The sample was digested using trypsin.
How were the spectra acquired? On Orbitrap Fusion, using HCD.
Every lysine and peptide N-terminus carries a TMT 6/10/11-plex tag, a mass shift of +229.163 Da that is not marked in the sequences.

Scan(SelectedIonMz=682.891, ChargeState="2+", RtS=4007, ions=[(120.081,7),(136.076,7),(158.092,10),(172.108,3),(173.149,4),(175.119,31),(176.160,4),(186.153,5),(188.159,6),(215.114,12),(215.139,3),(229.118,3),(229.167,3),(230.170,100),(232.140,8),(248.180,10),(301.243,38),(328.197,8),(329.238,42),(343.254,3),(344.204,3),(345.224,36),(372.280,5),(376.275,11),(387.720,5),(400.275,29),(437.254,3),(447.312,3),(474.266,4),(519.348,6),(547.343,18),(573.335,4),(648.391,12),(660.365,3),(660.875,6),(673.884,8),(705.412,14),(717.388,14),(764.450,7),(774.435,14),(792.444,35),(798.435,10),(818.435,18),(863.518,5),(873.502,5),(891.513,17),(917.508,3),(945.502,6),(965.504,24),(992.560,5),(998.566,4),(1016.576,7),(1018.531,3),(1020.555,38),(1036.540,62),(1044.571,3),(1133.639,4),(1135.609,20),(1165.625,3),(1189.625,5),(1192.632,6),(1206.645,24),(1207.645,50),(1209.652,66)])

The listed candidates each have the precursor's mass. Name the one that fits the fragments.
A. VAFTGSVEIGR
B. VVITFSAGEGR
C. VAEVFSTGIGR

A, namely VAFTGSVEIGR.

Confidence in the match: confident
Explained peaks:
mz,ion
230.170,cleaved tag
1036.540,y10
329.238,b1
1020.555,b8
301.243,a1
345.224,y3
792.444,b6
175.119,y1
400.275,b2
965.504,y9
818.435,y8
547.343,b3
891.513,b7
705.412,b5
717.388,y7
774.435,b6-H2O
648.391,b4
215.114,y2-NH3
158.092,y1-NH3
673.884,prec-H2O++
328.197,y3-NH3
232.140,y2
764.450,a6
120.081,imm. F
519.348,a3
992.560,a8
863.518,a7
873.502,b7-H2O
372.280,a2
474.266,y4
1133.639,b9
573.335,y5
229.118,int(VE)
1018.531,y10-H2O
660.365,y6